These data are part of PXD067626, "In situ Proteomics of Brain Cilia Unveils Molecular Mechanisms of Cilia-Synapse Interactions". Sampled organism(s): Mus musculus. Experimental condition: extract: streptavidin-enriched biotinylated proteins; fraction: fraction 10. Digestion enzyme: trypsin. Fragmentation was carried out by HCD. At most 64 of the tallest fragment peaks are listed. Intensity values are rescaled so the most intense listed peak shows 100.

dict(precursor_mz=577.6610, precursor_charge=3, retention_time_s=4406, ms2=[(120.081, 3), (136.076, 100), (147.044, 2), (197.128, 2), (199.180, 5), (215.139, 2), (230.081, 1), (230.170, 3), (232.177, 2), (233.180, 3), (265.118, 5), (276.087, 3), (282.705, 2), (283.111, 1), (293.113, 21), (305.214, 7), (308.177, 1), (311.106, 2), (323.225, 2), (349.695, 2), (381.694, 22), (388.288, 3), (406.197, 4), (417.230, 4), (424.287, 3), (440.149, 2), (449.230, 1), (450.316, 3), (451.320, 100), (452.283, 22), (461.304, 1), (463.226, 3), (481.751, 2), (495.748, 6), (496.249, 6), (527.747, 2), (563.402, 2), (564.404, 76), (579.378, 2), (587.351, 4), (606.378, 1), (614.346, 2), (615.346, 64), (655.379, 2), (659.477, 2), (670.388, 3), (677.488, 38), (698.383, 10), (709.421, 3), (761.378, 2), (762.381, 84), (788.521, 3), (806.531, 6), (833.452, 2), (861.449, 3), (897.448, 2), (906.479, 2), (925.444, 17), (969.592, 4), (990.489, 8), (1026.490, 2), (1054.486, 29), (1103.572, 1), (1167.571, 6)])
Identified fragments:
451.320,y1
564.404,y2
282.705,y2^2
677.488,y3
806.531,y4
969.592,y5
452.283,b1
615.346,b2
762.381,b3
925.444,b4
1054.486,b5
1167.571,b6
659.477,y3-H2O
788.521,y4-H2O
698.383,b3-CH4SO
861.449,b4-CH4SO
990.489,b5-CH4SO
1103.572,b6-CH4SO
424.287,a1
587.351,a2
897.448,a4
1026.490,a5
265.118,internal YE-CO
283.111,internal YM[+15.9949]-CO
293.113,internal YE
311.106,internal YM[+15.9949]
406.197,internal YEL
440.149,internal M[+15.9949]YE
120.081,imm(F)
136.076,imm(Y)
305.214,tag ion
ID: [+304.2071]-FYM[+15.9949]YELLK[+304.2071]
Estimated confidence: high, 85%
Alternatives: [+304.2071]-FYM[+15.9949]YEILK[+304.2071] (very low, 15%)
I/L variants: identical fragment masses.
Modified residues: a TMTpro tag on the N-terminus, oxidation on M3 and a TMTpro tag on K8
Molecular formula: C71[13C]14H129N11[15N]4O20S
Monoisotopic mass: 1729.9610 Da
Cleavages seen: 7 of 7
Residues whose order the peaks leave open: none